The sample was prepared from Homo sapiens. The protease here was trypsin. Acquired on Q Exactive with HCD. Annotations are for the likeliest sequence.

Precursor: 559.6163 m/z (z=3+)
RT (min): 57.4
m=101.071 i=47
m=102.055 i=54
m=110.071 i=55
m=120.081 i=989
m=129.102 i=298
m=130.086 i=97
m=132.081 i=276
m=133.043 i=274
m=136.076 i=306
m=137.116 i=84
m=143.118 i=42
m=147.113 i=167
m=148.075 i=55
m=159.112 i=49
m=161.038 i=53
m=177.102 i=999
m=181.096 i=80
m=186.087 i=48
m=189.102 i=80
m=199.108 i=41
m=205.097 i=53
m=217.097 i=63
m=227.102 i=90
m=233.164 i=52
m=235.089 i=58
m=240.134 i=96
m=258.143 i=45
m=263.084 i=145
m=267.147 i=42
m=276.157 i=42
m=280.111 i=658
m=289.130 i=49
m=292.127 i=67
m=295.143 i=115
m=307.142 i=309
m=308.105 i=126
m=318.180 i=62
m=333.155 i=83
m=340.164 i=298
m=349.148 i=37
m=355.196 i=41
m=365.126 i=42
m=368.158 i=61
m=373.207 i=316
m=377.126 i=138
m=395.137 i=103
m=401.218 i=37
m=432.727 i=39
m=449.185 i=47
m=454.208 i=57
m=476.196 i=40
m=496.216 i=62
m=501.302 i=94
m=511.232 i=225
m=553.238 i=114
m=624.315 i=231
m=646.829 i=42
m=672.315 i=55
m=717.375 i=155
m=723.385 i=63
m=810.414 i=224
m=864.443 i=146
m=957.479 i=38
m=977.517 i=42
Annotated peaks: [(177.102, "a1"), (120.081, "Imm-F"), (373.207, "y3"), (136.076, "Imm-Y"), (129.102, "y1-H2O"), (340.164, "a2"), (147.113, "y1"), (717.375, "y6"), (864.443, "y7"), (553.238, "b4"), (130.086, "y1-NH3"), (501.302, "y4"), (227.102, "PE internal"), (333.155, "QGF internal"), (292.127, "YQ internal"), (496.216, "b3"), (318.180, "GFL internal"), (368.158, "b2"), (102.055, "Imm-E"), (205.097, "b1"), (186.087, "QG internal"), (101.071, "Imm-Q"), (258.143, "y2-H2O"), (276.157, "y2"), (977.517, "y8"), (646.829, "y11-NH3 2+"), (199.108, "PE-CO internal"), (355.196, "y3-H2O"), (432.727, "y7 2+"), (349.148, "YQG internal")]
Top candidate: [Carbamidomethyl]-FYQGFLFSEKPEK [0.90]
Modifications: carbamidomethylation on the N-terminus | Calculated mass: 1675.8246 Da | Precursor mass error: +1.5 ppm | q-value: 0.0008 | Protein match: DNA-dependent protein kinase catalytic subunit (PRKDC, P78527) | Residues: 1961-1973 | Species: Homo sapiens | Neutral mass: 1675.827 Da